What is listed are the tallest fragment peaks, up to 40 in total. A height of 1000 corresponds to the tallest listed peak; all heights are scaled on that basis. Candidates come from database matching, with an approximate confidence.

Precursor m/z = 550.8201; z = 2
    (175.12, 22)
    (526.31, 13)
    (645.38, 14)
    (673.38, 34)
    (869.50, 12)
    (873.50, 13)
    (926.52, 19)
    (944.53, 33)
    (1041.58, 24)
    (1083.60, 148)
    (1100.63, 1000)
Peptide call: RQLSRDIGR
Assignment confidence: 90%
Calculated monoisotopic mass: 1099.6210 Da | Error: +4.2 ppm | Cleavages seen: 3 of 8 | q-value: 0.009 | Residues whose order the peaks leave open: Q2-I7
Fragment matches: y(1) = 175.12; y(8) = 944.53; b(7) = 869.50; b(8) = 926.52; parent = 1100.63

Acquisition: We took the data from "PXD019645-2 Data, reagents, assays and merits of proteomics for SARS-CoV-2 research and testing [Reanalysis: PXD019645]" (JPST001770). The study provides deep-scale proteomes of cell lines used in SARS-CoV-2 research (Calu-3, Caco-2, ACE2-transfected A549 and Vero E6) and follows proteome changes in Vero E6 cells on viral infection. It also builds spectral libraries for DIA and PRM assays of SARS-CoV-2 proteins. Protease used: trypsin. Tandem mass spectra were obtained on Orbitrap Fusion Lumos.